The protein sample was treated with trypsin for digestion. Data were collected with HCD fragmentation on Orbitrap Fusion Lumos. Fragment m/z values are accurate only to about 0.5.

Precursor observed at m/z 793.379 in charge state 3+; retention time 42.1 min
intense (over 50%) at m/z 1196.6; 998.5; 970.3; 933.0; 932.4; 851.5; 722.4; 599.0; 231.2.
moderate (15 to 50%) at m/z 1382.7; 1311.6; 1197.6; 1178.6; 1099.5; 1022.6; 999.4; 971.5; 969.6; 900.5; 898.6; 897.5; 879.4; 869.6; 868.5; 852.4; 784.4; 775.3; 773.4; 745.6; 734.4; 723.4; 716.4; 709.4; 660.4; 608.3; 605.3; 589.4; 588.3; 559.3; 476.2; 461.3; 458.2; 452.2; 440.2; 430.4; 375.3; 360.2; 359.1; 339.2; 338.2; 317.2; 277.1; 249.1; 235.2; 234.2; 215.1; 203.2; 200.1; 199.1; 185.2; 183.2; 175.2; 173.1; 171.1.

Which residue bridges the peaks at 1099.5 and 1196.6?
The spacing comes out at 97.1. That corresponds to proline (P), residue mass 97.1.

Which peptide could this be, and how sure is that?
TEAGVFEYVADPTFENFTGGVK (99%)

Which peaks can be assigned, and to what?
mz,ion
998.5,y9
1196.6,y11
722.4,y7
851.5,y8
599.0,y11++
231.2,b2 or y5++
1197.6,y11 isotope
897.5,b8
203.2,a2
461.3,y5
360.2,y4
1099.5,y10
458.2,b5
440.2,b5-H2O
734.4,b7
1178.6,y11-H2O
999.4,y9 isotope
852.4,y8 isotope
1382.7,y13
716.4,b7-H2O
608.3,y6
723.4,y7 isotope
605.3,b6
1311.6,y12
588.3,b6-NH3
359.1,b4

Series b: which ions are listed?
b4, b5, b6, b7 and b8.

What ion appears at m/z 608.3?
m/z 608.3, ion y6, the last 6 residues (FTGGVK), charge 1+.

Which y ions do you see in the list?
y4, y5, y6, y7, y8, y9, y10, y11, y12 and y13.

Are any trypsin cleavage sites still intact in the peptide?
No missed cleavages.